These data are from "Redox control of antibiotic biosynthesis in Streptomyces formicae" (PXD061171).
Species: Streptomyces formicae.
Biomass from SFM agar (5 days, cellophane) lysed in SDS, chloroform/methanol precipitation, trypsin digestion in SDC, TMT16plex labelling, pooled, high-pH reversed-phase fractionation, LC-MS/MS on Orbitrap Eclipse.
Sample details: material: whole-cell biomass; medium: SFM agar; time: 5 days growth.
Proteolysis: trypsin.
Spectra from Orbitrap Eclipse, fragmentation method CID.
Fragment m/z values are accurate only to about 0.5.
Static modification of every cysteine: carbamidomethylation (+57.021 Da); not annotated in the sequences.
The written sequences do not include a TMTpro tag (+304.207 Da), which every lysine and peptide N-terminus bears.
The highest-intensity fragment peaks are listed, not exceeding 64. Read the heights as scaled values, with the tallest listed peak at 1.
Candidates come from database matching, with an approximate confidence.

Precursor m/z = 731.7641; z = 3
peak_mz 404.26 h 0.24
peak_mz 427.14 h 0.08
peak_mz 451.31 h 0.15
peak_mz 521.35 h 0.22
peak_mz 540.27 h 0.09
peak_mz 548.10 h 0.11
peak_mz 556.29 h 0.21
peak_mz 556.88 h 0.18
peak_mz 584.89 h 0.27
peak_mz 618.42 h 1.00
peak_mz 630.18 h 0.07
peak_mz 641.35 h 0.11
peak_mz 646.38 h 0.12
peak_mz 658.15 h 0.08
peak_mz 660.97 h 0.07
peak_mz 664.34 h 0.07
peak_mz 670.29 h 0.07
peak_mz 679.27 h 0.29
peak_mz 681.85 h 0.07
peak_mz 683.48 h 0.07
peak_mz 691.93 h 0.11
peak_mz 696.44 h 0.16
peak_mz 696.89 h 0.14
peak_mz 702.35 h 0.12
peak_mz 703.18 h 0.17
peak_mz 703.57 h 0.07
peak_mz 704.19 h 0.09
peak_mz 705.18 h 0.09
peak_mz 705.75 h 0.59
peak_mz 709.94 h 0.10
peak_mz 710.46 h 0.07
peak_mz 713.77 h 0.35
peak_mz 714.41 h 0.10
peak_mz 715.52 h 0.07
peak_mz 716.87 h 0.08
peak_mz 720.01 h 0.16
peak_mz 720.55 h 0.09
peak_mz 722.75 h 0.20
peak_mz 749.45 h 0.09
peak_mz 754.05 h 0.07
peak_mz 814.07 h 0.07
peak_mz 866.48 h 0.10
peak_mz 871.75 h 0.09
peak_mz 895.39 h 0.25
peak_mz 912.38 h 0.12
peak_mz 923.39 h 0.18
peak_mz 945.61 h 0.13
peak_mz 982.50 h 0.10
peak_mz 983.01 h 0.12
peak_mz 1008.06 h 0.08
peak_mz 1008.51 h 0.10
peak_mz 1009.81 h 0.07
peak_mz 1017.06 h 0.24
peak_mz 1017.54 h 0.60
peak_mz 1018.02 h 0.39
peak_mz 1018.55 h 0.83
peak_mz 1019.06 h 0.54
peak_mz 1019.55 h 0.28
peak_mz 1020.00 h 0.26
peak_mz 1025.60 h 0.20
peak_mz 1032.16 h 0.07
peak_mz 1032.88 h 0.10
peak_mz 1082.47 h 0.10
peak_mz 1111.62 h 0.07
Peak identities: {"404.26": "b1", "451.31": "y1", "584.89": "y5++", "641.35": "y6++", "696.44": "b3", "705.75": "y7++", "749.45": "y8++", "814.07": "y9++", "895.39": "y10++", "912.38": "b5", "1025.60": "b6", "1082.47": "b7", "1111.62": "y4"}
Peptide: VYESELGPMKK
Certainty: high, 99%
Matched intensity: 21%
Bond coverage: 8 of 10
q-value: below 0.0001
Protein: N-acetylneuraminate synthase (KY5_4998, A0A291QES1)
Organism: Streptomyces formicae